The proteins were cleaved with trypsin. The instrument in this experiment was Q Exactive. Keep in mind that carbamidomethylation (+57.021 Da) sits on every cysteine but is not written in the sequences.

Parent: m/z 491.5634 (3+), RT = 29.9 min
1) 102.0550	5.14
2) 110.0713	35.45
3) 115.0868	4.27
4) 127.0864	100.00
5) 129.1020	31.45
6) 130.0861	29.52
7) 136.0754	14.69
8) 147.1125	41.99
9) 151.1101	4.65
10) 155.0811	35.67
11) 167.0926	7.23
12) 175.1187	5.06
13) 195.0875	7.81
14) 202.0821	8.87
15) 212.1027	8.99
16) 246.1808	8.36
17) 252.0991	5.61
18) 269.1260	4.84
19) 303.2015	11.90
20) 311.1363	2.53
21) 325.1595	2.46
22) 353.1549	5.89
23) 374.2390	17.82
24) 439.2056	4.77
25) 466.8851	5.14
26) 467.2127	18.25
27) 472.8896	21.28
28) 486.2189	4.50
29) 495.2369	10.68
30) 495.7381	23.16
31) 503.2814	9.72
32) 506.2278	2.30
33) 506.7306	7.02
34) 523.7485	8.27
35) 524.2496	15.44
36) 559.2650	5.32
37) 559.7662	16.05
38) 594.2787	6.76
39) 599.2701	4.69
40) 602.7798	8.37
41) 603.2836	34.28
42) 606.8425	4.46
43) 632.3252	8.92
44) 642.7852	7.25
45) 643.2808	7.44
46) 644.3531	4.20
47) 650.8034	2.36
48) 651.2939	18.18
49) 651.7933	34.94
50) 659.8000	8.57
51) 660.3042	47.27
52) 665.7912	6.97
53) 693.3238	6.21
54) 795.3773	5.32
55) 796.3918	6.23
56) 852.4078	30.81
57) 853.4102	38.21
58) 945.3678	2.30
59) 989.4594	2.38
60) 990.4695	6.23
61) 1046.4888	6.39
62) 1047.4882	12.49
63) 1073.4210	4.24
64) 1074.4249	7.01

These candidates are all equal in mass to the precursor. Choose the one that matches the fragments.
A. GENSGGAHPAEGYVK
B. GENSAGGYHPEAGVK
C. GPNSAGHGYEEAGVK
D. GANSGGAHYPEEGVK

Option C.

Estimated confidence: confident
Fragment ions: 127.0864 -> a2; 147.1125 -> y1; 155.0811 -> b2; 110.0713 -> H immonium; 129.1020 -> y1-H2O; 852.4078 -> y8; 130.0861 -> y1-NH3; 651.2939 -> y13-NH3++; 374.2390 -> y4; 136.0754 -> Y immonium; 303.2015 -> y3; 495.2369 -> y9++; 503.2814 -> y5; 212.1027 -> int PN; 632.3252 -> y6; 202.0821 -> int NS; 659.8000 -> y13++; 602.7798 -> y12++; 246.1808 -> y2; 523.7485 -> y10++; 195.0875 -> int GH; 167.0926 -> int GH-CO; 1046.4888 -> y10; 353.1549 -> int SAGH; 252.0991 -> b3-NH3; 559.2650 -> y11++; 795.3773 -> y7; 102.0550 -> E immonium; 269.1260 -> b3; 311.1363 -> b7++; 989.4594 -> y9; 650.8034 -> y13-H2O++